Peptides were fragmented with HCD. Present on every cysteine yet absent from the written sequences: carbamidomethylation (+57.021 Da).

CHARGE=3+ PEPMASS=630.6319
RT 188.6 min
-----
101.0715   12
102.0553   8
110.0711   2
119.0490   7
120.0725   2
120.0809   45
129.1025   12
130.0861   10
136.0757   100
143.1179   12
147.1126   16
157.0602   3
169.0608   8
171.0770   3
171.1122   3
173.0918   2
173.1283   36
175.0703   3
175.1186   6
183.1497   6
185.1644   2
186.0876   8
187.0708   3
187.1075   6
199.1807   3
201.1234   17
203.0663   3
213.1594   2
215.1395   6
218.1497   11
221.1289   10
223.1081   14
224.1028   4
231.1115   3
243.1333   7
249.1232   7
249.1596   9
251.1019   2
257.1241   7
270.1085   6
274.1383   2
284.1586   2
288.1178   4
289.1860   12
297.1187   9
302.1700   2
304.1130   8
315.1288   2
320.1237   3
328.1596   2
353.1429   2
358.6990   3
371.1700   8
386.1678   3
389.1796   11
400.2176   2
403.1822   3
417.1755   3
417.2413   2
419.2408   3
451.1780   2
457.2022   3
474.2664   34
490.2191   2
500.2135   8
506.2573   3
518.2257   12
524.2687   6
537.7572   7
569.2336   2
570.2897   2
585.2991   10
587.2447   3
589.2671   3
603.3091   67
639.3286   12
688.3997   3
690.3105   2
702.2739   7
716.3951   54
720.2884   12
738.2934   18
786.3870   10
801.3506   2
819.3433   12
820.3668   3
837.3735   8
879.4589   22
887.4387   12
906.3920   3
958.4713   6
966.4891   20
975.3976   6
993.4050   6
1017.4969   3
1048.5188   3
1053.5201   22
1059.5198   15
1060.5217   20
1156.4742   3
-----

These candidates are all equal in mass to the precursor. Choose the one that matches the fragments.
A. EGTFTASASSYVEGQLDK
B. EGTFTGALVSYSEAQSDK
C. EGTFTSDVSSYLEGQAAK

C (EGTFTSDVSSYLEGQAAK). b and y ions with a match: 3 for A, 3 for B and 14 for C.

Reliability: 0.99
Peak assignments: imm(Y) (136.0757), y6 (603.3091), y7 (716.3951), imm(F) (120.0809), y5 (474.2664), y8 (879.4589), y10 (1053.5201), y9 (966.4891), b7 (738.2934), y2-NH3 (201.1234), y1 (147.1126), SY-CO internal (223.1081), y1-H2O (129.1025), b5-H2O (518.2257), imm(Q) (101.0715), b8-H2O (819.3433), b7-H2O (720.2884), y3 (289.1860), y2 (218.1497), y6-H2O (585.2991), TF-CO internal (221.1289), y1-NH3 (130.0861), EGQ-H2O internal (297.1187), TSD internal (304.1130), a1 (102.0553), GQ internal (186.0876), b2-H2O (169.0608), TF internal (249.1232), LE internal (243.1333), GQA internal (257.1241), b10-H2O (993.4050), b3-H2O (270.1085), VS internal (187.1075), LE-CO internal (215.1395), b3 (288.1178), b2 (187.0708), SD internal (203.0663), b9-H2O (906.3920), y7^2 (358.6990), b4-H2O (417.1755), TF-H2O internal (231.1115), b11-H2O (1156.4742), SS-H2O internal (157.0602), EGQA internal (386.1678), TSDV internal (403.1822), SS internal (175.0703), y4 (417.2413), GQAA internal (328.1596), EGQ internal (315.1288), y4-NH3 (400.2176), SY internal (251.1019), VSS internal (274.1383)